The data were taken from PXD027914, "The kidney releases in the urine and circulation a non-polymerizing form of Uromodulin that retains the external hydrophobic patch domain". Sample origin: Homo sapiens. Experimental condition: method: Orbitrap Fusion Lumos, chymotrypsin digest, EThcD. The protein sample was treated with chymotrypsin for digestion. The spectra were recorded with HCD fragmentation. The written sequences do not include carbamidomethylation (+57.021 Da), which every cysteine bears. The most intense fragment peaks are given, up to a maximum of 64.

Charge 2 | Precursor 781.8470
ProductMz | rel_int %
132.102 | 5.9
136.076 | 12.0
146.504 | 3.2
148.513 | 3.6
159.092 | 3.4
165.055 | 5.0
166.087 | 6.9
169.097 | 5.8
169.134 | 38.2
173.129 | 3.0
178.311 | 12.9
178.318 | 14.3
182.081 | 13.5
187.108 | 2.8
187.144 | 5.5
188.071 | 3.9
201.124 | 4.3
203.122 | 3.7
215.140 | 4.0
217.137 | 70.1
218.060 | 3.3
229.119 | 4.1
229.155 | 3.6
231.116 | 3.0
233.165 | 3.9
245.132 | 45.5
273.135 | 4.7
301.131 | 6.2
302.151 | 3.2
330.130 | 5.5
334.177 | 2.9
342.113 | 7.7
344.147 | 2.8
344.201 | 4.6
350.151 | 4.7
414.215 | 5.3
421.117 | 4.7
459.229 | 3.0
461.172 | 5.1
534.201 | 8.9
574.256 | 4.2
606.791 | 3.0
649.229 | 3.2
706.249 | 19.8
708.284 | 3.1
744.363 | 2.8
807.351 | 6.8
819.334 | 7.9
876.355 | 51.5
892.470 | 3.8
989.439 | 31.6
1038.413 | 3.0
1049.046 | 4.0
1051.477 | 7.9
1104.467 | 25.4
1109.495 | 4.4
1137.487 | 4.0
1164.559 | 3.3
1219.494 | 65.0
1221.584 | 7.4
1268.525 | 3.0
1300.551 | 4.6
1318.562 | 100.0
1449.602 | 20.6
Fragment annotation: y_1 +Y (182.081), y_2 +C (342.113), y_5 +D[+21.9819]LG (649.229), y_6 +G (706.249), y_7 +I (819.334), y_8 +G (876.355), y_9 +L (989.439), y_10 +D (1104.467), y_11 +D (1219.494), y_12 +V (1318.562), y_13 +M (1449.602), b_2 +IM (245.132), b_3 +V (344.201), b_4 +D (459.229), b_5 +D (574.256), b_7 +LG (744.363), b_10 +IGD[+21.9819] (1051.477), b_11 +L (1164.559), b_12 +G (1221.584), y_12-H2O (1300.551), a_2 (217.137), internal-DL-CO (201.124), internal-MV-CO (203.122), internal-GC (218.060), internal-DL (229.119), internal-MV (231.116), internal-VDD (330.130), internal-DDL (344.147), internal-MVDD (461.172), Imm-Y (136.076)
ID: IMVDDLGIGDLGCY, carrying a sodium ion in place of a proton (+21.982 Da) at an undetermined site, probability 0.90
Protein: Arylsulfatase F (ARSF, P54793) | Position in protein: 35-48 | Organism: Homo sapiens | Observed mass: 1561.679 Da